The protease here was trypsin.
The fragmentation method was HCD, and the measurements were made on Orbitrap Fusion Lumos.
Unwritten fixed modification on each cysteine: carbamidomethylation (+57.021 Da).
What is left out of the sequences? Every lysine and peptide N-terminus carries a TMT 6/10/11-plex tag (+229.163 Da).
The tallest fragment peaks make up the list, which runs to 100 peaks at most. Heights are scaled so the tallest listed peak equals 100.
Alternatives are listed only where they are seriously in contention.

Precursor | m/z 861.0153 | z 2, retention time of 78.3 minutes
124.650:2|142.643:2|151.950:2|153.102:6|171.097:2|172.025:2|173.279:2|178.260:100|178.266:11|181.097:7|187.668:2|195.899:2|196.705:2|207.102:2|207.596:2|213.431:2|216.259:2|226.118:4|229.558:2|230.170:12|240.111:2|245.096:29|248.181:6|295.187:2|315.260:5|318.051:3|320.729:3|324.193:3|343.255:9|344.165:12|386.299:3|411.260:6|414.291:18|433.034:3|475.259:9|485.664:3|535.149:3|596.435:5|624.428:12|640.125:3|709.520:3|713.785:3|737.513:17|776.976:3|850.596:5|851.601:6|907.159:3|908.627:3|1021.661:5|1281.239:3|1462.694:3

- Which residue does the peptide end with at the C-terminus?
  Leucine or isoleucine, written L/I.

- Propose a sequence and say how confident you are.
  LAPLLLGNPQPM(+15.99)VL
Assignment confidence: confident

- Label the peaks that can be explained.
  230.170 is whole tag; 315.260 is a1; 343.255 is b1; 344.165 is PM(+15.99)V internal; 386.299 is a2; 411.260 is y4-CH4SO; 414.291 is b2; 475.259 is y4; 596.435 is a4; 624.428 is b4; 709.520 is a5; 737.513 is b5; 850.596 is b6; 1021.661 is b8

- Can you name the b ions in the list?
  b1, b2, b4, b5, b6 and b8.

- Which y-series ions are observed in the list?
  y4.